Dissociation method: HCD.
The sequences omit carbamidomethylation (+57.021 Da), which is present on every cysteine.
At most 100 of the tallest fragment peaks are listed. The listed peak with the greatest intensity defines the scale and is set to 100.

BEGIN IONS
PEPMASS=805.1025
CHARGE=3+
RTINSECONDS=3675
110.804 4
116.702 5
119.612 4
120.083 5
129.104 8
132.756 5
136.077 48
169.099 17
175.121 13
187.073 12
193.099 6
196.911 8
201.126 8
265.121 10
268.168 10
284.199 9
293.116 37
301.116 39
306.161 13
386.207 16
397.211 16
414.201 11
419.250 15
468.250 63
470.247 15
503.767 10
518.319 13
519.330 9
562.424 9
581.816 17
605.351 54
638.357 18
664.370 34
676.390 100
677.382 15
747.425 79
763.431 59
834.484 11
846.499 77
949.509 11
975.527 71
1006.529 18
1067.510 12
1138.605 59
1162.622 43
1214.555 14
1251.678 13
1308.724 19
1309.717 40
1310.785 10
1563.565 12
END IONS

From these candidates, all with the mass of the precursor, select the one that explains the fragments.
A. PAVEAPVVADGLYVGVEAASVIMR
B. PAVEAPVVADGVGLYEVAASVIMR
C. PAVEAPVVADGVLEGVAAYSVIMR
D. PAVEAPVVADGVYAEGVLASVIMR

The answer is B, PAVEAPVVADGVGLYEVAASVIMR.

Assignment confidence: 99%
Fragment annotation: 136.077 is immonium Y | 169.099 is b2 | 175.121 is y1 | 187.073 is int(AD) | 265.121 is int(YE-CO) | 268.168 is b3 | 293.116 is int(YE) | 306.161 is y2 | 397.211 is b4 | 419.250 is y3 | 468.250 is b5 | 518.319 is y4 | 605.351 is y5 | 664.370 is b7 | 676.390 is y6 | 747.425 is y7 | 763.431 is b8 | 834.484 is b9 | 846.499 is y8 | 949.509 is b10 | 975.527 is y9 | 1006.529 is b11 | 1138.605 is y10 | 1162.622 is b13 | 1251.678 is y11 | 1308.724 is y12